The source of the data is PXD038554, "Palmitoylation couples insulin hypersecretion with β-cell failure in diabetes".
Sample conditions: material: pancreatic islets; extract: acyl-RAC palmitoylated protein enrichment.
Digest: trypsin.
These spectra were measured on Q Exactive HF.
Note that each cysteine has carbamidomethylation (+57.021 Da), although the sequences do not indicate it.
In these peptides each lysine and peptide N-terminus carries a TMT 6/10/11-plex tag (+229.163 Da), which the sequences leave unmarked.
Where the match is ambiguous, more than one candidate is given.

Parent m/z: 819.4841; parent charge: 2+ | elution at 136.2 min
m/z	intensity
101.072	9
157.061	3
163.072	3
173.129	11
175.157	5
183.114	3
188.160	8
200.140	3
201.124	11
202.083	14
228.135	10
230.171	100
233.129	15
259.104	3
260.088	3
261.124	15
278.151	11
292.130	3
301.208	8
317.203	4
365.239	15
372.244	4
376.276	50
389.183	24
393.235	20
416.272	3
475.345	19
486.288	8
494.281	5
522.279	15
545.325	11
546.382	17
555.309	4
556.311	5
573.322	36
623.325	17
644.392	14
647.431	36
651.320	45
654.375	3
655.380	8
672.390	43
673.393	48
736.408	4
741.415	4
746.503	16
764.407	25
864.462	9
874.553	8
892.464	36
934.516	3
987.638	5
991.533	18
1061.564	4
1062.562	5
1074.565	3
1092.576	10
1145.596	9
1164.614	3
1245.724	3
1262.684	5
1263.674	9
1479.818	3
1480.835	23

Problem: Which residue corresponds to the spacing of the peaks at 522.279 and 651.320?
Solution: The two peaks differ by 129.041; this matches glutamate (E), residue mass 129.043.

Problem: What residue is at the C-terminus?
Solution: K = lysine.

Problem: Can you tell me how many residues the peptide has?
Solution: It contains 10 residues.

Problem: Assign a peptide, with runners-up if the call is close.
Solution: YEELQVTAVK (confidence 0.99)

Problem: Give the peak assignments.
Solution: cleaved tag 230.171 | y1 376.276 | b3 651.320 | y4 647.431 | b5 892.464 | b4 764.407 | b1 393.235 | y2 475.345 | b6 991.533 | a3 623.325 | y3 546.382 | y5 746.503 | b2 522.279 | a1 365.239 | internal VT-CO 173.129 | internal VT 201.124 | b7 1092.576 | internal QV 228.135 | b8-H2O 1145.596 | imm(Q) 101.072 | a5 864.462 | y6 874.553 | a2 494.281 | y7 987.638 | b9 1262.684 | a4 736.408 | internal VT-H2O 183.114 | internal QV-CO 200.140 | y9 1245.724 | b7-H2O 1074.565

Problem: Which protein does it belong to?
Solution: Keratin, type II cytoskeletal 2 epidermal (Krt2, Q3TTY5), residues 396 to 405.

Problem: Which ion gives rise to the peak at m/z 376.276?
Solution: mz=376.276; ion=y1; description=the last residue (K), charge 1+

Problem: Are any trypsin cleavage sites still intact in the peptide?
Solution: There are none.